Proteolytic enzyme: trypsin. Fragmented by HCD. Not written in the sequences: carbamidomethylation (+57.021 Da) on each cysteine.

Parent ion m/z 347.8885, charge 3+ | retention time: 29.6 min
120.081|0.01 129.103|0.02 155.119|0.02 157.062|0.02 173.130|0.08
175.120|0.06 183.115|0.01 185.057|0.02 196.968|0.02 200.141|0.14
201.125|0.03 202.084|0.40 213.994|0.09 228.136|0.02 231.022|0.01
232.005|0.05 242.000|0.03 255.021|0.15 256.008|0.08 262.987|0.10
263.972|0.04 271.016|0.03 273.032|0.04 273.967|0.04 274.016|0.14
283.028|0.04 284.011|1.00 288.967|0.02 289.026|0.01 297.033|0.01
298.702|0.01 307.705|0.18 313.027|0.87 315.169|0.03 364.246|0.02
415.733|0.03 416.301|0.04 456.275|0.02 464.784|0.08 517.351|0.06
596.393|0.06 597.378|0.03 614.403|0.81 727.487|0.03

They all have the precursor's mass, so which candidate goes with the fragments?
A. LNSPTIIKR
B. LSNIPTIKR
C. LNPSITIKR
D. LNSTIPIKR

Select B (LSNIPTIKR). The matched b and y ions number 7 for A, 10 for B, 5 for C and 7 for D.

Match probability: 99%
Annotation:
y1: 175.120
y3: 416.301
y4: 517.351
y5: 614.403
y5++: 307.705
y6: 727.487
y6++: 364.246
y8++: 464.784
b2: 201.125
b3: 315.169
y3-NH3++: 200.141
y5-H2O: 596.393
y5-NH3: 597.378
y5-H2O++: 298.702
y8-NH3++: 456.275
b2-H2O: 183.115
a2: 173.130